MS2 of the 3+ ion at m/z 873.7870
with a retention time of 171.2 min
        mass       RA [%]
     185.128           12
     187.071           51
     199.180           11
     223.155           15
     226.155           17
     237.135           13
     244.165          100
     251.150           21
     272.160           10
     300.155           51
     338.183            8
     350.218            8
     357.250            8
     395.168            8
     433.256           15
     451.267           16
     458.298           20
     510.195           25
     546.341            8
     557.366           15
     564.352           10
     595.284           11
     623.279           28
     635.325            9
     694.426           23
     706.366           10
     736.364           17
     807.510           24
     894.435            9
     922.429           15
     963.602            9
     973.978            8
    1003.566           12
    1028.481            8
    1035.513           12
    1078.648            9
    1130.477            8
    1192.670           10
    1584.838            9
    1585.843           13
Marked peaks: 244.165 y2, 357.250 y3, 458.298 y4, 557.366 y5, 694.426 y6, 807.510 y7, 963.602 y9, 1192.670 y11, 1584.838 y15, 187.071 b2, 300.155 b3, 922.429 b8, 1035.513 b9, 226.155 y2-H2O, 272.160 a3, 894.435 a8, 223.155 internal-HI-CO, 237.135 internal-HV, 251.150 internal-HI, 338.183 internal-HVT, 350.218 internal-VLH, 395.168 internal-QEH, 451.267 internal-LHVT, 510.195 internal-DQEH, 1585.843 y15 13C
Match: GEIIDQEHIGATYDNGVLHVTLPK (99%)
Mods: none
Molecular formula: C116H183N31O38
Calculated monoisotopic mass: 2618.3340 Da
Matched intensity: 74%
Protein: Heat shock protein, HSP20 family (CT0644, Q8KEP2)
Location: 96-119
Taxon: Chlorobaculum tepidum
Neutral mass: 2618.339 Da
Specificity: one end was not made by the enzyme

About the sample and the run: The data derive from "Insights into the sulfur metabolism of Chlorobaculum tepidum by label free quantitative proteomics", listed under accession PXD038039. The sample is from Chlorobaculum tepidum TLS. Experimental condition: material: whole cell lysate; time: 40 hours post incubation. Proteolytic enzyme: trypsin. The method of fragmentation was HCD.